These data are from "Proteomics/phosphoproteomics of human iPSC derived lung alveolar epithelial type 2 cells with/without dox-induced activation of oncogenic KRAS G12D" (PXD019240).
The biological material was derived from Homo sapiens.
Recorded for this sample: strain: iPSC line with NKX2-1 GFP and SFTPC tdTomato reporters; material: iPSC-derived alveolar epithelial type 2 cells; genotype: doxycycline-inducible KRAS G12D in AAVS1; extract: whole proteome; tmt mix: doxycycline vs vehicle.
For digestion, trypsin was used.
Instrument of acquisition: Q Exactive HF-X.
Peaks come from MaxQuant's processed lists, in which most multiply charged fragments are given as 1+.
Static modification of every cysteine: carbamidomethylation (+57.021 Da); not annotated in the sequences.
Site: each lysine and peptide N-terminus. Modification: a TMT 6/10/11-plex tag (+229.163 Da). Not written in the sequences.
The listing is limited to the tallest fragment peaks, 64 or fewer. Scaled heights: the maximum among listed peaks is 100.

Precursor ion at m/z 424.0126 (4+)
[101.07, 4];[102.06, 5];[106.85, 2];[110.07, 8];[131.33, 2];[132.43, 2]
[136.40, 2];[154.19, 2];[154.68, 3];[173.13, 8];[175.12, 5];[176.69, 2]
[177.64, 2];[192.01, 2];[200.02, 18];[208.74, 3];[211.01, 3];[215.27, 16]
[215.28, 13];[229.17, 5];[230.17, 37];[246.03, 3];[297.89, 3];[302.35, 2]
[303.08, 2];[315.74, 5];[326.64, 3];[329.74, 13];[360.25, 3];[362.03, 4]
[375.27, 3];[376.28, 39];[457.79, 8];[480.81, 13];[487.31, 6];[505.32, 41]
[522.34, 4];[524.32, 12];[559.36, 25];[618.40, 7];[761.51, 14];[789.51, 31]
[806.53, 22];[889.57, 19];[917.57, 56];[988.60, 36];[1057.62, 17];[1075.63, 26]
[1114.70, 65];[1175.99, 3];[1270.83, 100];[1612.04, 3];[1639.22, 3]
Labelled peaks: 101.07 is immonium Q | 102.06 is immonium E | 230.17 is whole tag | 329.74 is b2++ | 376.28 is y1 | 487.31 is y2-H2O | 505.32 is y2 | 618.40 is y3 | 761.51 is a3 | 789.51 is b3 | 889.57 is a4 | 917.57 is b4 | 988.60 is b5 | 1057.62 is b6-H2O | 1075.63 is b6
Matches:
1) AKMQASIEK 0.99
Modifications: only the fixed ones
Calculated mass: 1692.0213 Da
Intensity explained: 48%
Backbone bonds with an ion: 7 of 8
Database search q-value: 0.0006
Protein's organism: Homo sapiens